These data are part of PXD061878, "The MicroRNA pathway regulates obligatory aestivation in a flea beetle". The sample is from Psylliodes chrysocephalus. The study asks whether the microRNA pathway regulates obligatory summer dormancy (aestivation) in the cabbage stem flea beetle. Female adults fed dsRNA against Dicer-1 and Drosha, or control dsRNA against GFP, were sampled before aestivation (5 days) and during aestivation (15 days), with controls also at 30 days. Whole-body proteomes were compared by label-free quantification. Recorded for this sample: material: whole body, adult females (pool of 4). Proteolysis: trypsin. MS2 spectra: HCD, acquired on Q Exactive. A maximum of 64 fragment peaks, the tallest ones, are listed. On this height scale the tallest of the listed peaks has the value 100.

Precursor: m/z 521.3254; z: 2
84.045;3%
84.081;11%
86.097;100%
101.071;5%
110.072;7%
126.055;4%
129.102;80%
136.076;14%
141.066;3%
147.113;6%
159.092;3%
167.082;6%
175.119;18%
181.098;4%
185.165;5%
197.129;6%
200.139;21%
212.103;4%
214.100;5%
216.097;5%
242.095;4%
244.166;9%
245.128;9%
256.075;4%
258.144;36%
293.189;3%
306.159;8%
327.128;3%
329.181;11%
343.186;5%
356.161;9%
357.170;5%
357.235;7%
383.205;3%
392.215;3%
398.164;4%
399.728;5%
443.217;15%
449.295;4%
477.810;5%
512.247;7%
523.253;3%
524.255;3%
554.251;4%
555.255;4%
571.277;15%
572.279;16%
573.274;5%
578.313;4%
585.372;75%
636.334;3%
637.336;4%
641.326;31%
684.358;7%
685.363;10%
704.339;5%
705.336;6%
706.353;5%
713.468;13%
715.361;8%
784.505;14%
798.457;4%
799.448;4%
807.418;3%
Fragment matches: y1 175.119; y5 585.372; y5++ 293.189; y6 713.468; y6++ 357.235; y7 784.505; y8++ 449.295; y9++ 477.810; b3 258.144; b4 329.181; y2-NH3 245.128; int AK 200.139; imm(K-NH3) 84.081; imm(L/I) 86.097
Likeliest peptide: SGLAKPLLSR, 99%
Modifications: none
Calculated mass: 1040.6342 Da
Precursor error: +1.9 ppm
Intensity explained: 46%
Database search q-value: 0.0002
Organism: Psylliodes chrysocephalus
Neutral mass: 1040.636 Da
Residues the ladder does not order: P6-S9